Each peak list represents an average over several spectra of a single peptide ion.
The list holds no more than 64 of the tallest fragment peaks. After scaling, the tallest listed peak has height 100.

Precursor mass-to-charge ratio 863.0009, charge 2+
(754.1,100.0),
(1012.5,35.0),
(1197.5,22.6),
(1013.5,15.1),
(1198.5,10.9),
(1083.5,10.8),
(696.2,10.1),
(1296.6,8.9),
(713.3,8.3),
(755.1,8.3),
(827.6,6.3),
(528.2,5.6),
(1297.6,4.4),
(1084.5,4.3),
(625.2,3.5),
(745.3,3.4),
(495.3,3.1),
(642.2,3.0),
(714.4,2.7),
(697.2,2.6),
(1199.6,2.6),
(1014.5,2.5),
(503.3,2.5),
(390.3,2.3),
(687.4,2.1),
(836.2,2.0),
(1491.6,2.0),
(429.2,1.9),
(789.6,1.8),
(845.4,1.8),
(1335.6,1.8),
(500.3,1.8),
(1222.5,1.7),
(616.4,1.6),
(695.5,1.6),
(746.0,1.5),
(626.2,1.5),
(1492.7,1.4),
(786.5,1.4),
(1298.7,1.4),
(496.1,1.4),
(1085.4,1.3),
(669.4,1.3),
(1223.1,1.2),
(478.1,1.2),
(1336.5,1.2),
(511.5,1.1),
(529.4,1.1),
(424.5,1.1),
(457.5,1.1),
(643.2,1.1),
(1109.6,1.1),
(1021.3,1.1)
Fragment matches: 390.3 y4 | 503.3 y5 | 687.4 y7 | 1012.5 y10 | 1083.5 y11 | 1197.5 y12 | 1296.6 y13 | 754.1 y15(2+) | 528.2 b5 | 642.2 b6 | 713.3 b7 | 1491.6 b15 | 625.2 b6-NH3 | 696.2 b7-NH3 | 626.2 b6-NH3 13C | 643.2 b6 13C | 697.2 b7-NH3 13C | 714.4 b7 13C | 1013.5 y10 13C | 1084.5 y11 13C | 1198.5 y12 13C | 1297.6 y13 13C | 1492.7 b15 13C
Call: FAPIVNAPEVAILGVSK
ID confidence: very high
Other candidates: none
Mods: none; Chemical formula: C81H133N19O22; Matched intensity: 81%; Backbone bonds with an ion: 9 of 16; Stretches of unproven order: F1-A2, P3-I4, P8-V10, A11-I12, G14-V15, S16-K17

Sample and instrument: The specimen is from Escherichia coli. Spectra were acquired by CID fragmentation. The fragment scans are low resolution (about ±0.5 m/z).